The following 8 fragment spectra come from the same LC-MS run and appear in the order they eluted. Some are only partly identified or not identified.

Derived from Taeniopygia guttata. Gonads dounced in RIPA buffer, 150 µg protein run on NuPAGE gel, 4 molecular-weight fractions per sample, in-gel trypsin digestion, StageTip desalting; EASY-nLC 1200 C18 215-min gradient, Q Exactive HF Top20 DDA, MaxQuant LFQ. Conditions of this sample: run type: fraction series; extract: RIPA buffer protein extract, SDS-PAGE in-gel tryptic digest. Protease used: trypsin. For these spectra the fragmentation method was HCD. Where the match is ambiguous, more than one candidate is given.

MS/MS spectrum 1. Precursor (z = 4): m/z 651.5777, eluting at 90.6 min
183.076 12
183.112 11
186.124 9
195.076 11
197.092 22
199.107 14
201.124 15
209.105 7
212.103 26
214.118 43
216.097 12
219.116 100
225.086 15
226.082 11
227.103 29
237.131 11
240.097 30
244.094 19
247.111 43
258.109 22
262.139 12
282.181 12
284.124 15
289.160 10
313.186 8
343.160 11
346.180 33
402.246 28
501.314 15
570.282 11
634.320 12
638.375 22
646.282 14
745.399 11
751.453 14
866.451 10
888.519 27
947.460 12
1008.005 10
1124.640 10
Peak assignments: 289.160 [y3+] | 402.246 [y4+] | 501.314 [y5+] | 638.375 [y6+] | 751.453 [y7+] | 888.519 [y8+] | 745.399 [y13++] | 866.451 [y16++] | 1008.005 [y19++] | 247.111 [b2+] | 346.180 [b3+] | 646.282 [b6+] | 183.112 [b2-CH4SO+] | 282.181 [b3-CH4SO+] | 219.116 [a2+] | 186.124 [internal VN-CO] | 199.107 [internal PE-CO] | 214.118 [internal VN] | 216.097 [internal QS] | 226.082 [internal NE-H2O] | 227.103 [internal PE] | 244.094 [internal NE] | 284.124 [internal EGP] | 313.186 [internal VVN] | 343.160 [internal VNE]
Proposed sequence: M[+15.9949]VVNEGPEGGQSVYH[+15.9949]VHLHVLGGR [about even, 40%]

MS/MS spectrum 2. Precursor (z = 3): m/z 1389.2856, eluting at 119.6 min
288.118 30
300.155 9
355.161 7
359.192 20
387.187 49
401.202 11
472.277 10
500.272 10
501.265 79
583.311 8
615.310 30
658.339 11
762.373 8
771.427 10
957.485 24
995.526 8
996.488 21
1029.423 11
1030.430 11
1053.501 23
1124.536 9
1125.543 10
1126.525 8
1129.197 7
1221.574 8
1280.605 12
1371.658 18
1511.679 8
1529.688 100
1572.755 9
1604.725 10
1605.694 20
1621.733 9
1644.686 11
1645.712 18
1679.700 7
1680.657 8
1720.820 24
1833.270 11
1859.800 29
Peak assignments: 501.265 [y4+] | 615.310 [y5+] | 762.373 [y6+] | 996.488 [y8+] | 1053.501 [y9+] | 1124.536 [y10+] | 1529.688 [y14+] | 1644.686 [y15+] | 1859.800 [y17+] | 1511.679 [y27++] | 1833.270 [y34++] | 387.187 [b4+] | 500.272 [b5+] | 658.339 [b7+] | 771.427 [b8+] | 957.485 [b10+] | 1280.605 [b13+] | 1621.733 [b16+] | 1720.820 [b17+] | 583.311 [b6-H2O+] | 1125.543 [b12-H2O+] | 359.192 [a4+] | 472.277 [a5+] | 288.118 [internal TGE] | 300.155 [internal GEI] | 355.161 [internal PEQ] | 401.202 [internal TGEI]
Proposed sequence: VTGEITGLADGEHGFHVHEFGDNTN[+0.9840]GC[+57.0215]TSAGPHFNPEQK as its M+1 isotope [highly likely, 85%]

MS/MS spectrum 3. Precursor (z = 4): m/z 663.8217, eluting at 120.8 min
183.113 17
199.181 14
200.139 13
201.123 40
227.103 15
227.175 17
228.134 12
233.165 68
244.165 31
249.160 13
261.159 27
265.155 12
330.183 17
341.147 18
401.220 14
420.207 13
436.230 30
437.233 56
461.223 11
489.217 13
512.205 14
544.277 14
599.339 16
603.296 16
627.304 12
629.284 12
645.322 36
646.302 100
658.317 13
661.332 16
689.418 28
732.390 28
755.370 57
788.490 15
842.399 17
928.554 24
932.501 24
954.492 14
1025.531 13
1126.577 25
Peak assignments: 244.165 [y2+] | 544.277 [y6+] | 658.317 [y7+] | 755.370 [y8+] | 842.399 [y9+]
Proposed sequence: FN[+0.9840]GGGHINHTIFWTNLSPNGGGEPK [about even, 45%]; alternatively FNGGGHINHTIFWTN[+0.9840]LSPNGGGEPK [less likely, 5%]

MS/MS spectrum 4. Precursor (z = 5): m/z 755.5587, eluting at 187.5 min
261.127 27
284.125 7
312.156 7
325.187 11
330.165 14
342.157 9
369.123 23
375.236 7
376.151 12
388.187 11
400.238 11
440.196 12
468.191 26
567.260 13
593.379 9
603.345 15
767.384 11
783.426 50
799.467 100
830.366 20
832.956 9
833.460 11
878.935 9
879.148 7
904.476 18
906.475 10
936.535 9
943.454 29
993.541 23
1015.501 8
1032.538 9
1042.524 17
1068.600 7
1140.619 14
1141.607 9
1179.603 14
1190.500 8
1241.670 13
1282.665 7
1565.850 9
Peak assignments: 375.236 [y3+] | 603.345 [y5+] | 799.467 [y7+] | 400.238 [y7++] | 936.535 [y8+] | 993.541 [y9+] | 1140.619 [y10+] | 1241.670 [y11+] | 1565.850 [y14+] | 783.426 [y14++] | 832.956 [y15++] | 261.127 [b2+] | 376.151 [b3+] | 312.156 [b3-CH4SO+] | 943.454 [prec++++] | 325.187 [internal PNI] | 330.165 [internal ESL] | 342.157 [internal GHF] | 833.460 [y15++ iso1]
Proposed sequence: M[+15.9949]LDC[+57.0215]GADYLHLDVMDGHFVPNITFGHPVVESLR as its M+3 isotope [highly likely, 85%]

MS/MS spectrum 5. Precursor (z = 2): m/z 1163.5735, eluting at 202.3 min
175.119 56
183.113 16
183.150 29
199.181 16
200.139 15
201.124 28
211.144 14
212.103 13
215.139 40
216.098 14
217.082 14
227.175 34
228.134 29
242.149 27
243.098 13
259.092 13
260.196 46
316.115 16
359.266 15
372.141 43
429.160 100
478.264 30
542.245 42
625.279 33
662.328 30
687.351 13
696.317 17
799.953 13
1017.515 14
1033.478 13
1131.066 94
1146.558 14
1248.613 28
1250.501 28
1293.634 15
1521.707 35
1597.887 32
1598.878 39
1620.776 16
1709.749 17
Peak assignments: none made
Proposed sequence: unassigned

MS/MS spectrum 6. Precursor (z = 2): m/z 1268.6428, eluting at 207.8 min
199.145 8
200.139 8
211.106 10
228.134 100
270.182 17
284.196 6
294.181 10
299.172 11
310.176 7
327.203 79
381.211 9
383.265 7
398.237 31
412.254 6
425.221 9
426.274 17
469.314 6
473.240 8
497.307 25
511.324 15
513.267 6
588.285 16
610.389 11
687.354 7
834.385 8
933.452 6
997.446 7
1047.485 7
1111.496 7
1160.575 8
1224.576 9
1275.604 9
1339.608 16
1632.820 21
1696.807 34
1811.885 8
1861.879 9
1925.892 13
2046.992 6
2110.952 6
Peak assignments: 294.181 [y2+] | 425.221 [y3+] | 588.285 [y4+] | 687.354 [y5+] | 834.385 [y6+] | 997.446 [y7+] | 1111.496 [y8+] | 1224.576 [y9+] | 1339.608 [y10+] | 1696.807 [y13+] | 1925.892 [y15+] | 228.134 [b2+] | 327.203 [b3+] | 426.274 [b4+] | 497.307 [b5+] | 610.389 [b6+] | 933.452 [y7-CH4SO+] | 1160.575 [y9-CH4SO+] | 1275.604 [y10-CH4SO+] | 1632.820 [y13-CH4SO+] | 1861.879 [y15-CH4SO+] | 211.106 [b2-NH3+] | 310.176 [b3-NH3+] | 200.139 [a2+] | 469.314 [a5+] | 199.145 [internal VV] | 270.182 [internal VVA] | 284.196 [internal VAI] | 299.172 [internal AIN] | 383.265 [internal VVAI] | 398.237 [internal QVVA] | 473.240 [internal DPFI]
Proposed sequence: VQVVAINDPFIDLNYM[+15.9949]VYMFK as its M+1 isotope [almost certain, 99%]

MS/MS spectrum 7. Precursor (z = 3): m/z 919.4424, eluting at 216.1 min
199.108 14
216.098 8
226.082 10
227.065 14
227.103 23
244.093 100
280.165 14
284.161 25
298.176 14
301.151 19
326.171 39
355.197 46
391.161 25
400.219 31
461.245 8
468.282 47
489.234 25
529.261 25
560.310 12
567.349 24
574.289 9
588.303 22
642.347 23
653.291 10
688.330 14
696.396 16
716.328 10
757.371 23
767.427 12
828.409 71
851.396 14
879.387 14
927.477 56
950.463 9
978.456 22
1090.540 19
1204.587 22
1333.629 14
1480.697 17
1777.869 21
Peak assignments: 301.151 [y3+] | 400.219 [y4+] | 529.261 [y5+] | 642.347 [y6+] | 757.371 [y7+] | 828.409 [y8+] | 927.477 [y9+] | 1090.540 [y10+] | 1204.587 [y11+] | 1333.629 [y12+] | 1480.697 [y13+] | 1777.869 [y16+] | 227.065 [b2-H2O+] | 280.165 [internal VPT-H2O] | 298.176 [internal VPT] | 326.171 [internal PEV] | 391.161 [internal FEN] | 489.234 [internal PEVY] | 574.289 [internal PTVFE] | 588.303 [internal PEVYV] | 688.330 [internal PTVFEN]
Proposed sequence: DEFPEVYVPTVFENYVADIEVD[-18.0106]GK [highly likely, 85%]

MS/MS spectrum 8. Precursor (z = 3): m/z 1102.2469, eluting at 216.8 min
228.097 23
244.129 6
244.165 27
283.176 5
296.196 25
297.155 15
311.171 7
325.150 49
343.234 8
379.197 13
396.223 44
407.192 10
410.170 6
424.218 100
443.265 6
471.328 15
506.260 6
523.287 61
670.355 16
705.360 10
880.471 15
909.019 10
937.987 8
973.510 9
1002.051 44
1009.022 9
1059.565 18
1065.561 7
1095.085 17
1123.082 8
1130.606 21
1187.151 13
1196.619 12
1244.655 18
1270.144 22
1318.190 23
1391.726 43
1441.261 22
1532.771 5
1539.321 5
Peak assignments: none made
Proposed sequence: not identified